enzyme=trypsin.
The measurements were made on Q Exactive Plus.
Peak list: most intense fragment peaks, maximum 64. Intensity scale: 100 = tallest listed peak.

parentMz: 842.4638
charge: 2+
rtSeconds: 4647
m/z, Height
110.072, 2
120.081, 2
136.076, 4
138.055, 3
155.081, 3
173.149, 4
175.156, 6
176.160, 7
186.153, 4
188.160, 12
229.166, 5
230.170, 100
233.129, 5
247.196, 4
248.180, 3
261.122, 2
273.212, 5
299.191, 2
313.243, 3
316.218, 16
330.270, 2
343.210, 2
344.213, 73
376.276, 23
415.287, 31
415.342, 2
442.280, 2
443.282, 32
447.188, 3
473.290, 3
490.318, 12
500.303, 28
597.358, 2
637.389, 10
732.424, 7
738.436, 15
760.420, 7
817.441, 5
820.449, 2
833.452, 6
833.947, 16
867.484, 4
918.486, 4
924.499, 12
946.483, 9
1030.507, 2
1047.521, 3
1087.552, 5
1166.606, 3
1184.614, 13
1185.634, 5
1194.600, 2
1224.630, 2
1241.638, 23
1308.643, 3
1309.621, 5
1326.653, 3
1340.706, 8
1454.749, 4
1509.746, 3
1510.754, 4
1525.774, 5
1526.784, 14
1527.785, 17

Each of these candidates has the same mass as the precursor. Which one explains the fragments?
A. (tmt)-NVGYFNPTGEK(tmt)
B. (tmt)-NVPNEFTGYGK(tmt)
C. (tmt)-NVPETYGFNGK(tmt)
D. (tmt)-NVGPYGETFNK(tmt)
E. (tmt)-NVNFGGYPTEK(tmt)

D. Series b and y, matched ions: 8 for A, 6 for B, 6 for C, 19 for D and 6 for E.

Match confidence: near certain
Annotated peaks: intact tag (230.170), b1 (344.213), b2 (443.282), a2 (415.287), b3 (500.303), y1 (376.276), y9 (1241.638), a1 (316.218), parent-NH3++ (833.947), y4 (738.436), y8 (1184.614), y2 (490.318), y6 (924.499), y3 (637.389), b7 (946.483), y10 (1340.706), b5 (760.420), a5 (732.424), parent-H2O++ (833.452), b6 (817.441), internal PY-CO (233.129), y7 (1087.552), y5 (867.484), imm Y (136.076), a7 (918.486), b10 (1308.643), internal PYGE (447.188), y8-H2O (1166.606), y2-NH3 (473.290), internal GP (155.081), b4 (597.358), b9 (1194.600), internal PY (261.122), b8-NH3 (1030.507), imm F (120.081)